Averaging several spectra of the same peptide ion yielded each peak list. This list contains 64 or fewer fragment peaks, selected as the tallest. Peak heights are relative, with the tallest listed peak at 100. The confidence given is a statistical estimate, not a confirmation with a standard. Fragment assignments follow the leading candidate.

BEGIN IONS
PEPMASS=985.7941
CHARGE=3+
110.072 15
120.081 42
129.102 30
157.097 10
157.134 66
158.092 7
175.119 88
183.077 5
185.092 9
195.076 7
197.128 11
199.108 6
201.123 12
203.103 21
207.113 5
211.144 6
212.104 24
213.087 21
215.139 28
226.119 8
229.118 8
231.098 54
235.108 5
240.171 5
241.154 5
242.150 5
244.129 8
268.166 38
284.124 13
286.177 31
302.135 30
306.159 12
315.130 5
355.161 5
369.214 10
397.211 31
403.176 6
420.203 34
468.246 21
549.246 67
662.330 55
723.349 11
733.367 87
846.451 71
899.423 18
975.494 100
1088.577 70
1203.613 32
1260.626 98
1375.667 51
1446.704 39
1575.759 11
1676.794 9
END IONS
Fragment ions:
y1 +R: 175.12
y2 +M: 306.16
y3 +N: 420.20
y4 +E: 549.25
y5 +I: 662.33
y6 +A: 733.37
y7 +L: 846.45
y8 +E: 975.49
y9 +I: 1088.58
y10 +D: 1203.61
y11 +G: 1260.63
y1-NH3: 158.09
y3-NH3: 403.18
b3-H2O: 212.10
int LT-H2O: 197.13
int DI-CO: 201.12
int TE-CO: 203.10
int TE-H2O: 213.09
int LT: 215.14
int DI: 229.12
int TE: 231.10
int ALT-H2O: 268.17
int TEA-H2O: 284.12
int ALT: 286.18
int TEA: 302.14
int EAN: 315.13
What it could be:
1) TGAGMM[Oxidation]DC[Carbamidomethyl]KKALTEANGDIELAIENMR (uncertain)
2) TGAGM[Oxidation]MDC[Carbamidomethyl]KKALTEANGDIELAIENMR (outside chance)

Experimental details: Sample from Escherichia coli. These are HCD spectra.